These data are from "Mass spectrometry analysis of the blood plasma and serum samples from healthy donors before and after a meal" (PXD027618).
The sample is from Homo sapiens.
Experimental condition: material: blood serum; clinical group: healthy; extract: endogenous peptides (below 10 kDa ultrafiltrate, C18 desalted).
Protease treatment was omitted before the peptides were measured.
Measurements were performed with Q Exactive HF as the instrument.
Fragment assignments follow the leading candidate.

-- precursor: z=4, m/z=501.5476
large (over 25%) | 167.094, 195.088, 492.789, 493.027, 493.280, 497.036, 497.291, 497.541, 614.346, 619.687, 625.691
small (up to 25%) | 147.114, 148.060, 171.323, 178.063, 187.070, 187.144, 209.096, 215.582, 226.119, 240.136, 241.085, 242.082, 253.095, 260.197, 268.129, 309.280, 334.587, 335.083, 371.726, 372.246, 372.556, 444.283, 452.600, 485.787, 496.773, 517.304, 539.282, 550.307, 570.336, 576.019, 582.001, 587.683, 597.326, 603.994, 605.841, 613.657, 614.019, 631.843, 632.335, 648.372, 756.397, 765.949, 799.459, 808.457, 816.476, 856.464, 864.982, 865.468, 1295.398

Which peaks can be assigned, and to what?
y1 = 147.11; y2 = 260.20; y5 = 648.37; y8 2+ = 517.30; y12 2+ = 765.95; y13 2+ = 816.48; y15 3+ = 625.69; b8 2+ = 485.79; b9 2+ = 550.31; b10 2+ = 614.35; b11 3+ = 452.60; b13 2+ = 808.46; b13 3+ = 539.28; b14 3+ = 582.00; b15 3+ = 619.69; y7-NH3 2+ = 444.28; b2-H2O = 226.12; b10-NH3 2+ = 605.84; p-H2O 4+ = 497.04; p-NH3 4+ = 497.29; p-NH3 4+ 13C = 497.54

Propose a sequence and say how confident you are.
KDKTLLRDEKKMEKLK, 0.99

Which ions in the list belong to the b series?
b8, b9, b10, b11, b13, b14 and b15.